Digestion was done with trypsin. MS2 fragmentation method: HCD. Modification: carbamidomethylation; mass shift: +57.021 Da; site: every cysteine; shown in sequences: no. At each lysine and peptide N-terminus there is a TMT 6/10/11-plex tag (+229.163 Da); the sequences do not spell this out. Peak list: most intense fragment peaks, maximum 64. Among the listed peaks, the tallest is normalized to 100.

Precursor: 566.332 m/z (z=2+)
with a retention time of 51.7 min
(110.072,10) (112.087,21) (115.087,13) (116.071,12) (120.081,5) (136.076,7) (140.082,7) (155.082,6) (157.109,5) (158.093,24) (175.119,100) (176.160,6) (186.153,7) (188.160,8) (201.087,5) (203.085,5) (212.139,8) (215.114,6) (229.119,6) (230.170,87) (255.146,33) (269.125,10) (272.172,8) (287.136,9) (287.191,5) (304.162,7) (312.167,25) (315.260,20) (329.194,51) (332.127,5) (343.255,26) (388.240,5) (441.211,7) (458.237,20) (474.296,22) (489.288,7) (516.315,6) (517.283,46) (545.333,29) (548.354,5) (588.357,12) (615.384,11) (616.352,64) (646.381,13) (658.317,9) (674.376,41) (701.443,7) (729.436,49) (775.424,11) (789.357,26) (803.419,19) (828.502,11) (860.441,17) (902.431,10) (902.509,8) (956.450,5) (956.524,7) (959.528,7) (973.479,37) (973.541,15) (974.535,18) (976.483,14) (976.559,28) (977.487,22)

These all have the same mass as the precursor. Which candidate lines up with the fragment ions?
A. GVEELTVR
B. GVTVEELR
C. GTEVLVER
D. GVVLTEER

Choice C (GTEVLVER). Matched ions (b and y): 2 for A, 2 for B, 10 for C and 4 for D.

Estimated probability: 0.99
Marked peaks: [(112.087, "imm(R-NH3)"), (157.109, "y1-H2O"), (158.093, "y1-NH3"), (175.119, "y1"), (230.170, "whole tag"), (287.136, "y2-NH3"), (287.191, "b1"), (304.162, "y2"), (388.240, "b2"), (489.288, "a3"), (516.315, "y4"), (517.283, "b3"), (588.357, "a4"), (615.384, "y5"), (616.352, "b4"), (701.443, "a5"), (729.436, "b5"), (828.502, "b6")]